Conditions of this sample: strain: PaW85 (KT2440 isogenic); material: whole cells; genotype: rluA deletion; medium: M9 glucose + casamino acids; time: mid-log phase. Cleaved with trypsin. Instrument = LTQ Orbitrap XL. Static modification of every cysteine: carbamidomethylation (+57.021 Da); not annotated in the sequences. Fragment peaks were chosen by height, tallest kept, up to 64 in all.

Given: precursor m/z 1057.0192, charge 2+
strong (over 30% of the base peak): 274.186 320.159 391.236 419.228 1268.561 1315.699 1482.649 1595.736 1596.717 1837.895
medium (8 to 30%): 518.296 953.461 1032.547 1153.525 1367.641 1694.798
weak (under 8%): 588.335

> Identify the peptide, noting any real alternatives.
VGYVVIDVDAEYSDLAQEK
Confidence: 99%

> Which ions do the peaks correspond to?
  419.228 b4
  320.159 b3
  1482.649 y13
  1595.736 y14
  1268.561 y11
  391.236 a4
  1837.895 b17
  1694.798 y15
  518.296 b5
  1367.641 y12
  1153.525 y10
  953.461 y8
  588.335 y5

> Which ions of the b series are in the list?
b3, b4, b5 and b17.

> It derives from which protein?
D-3-phosphoglycerate dehydrogenase (serA, Q88CM5), residues 377 to 395.

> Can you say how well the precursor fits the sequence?
The error is -1.2 ppm, given a calculated m/z of 1057.0204.

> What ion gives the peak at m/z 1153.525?
The ion y10 accounts for m/z 1153.525: the last 10 residues (AEYSDLAQEK), charge 1+.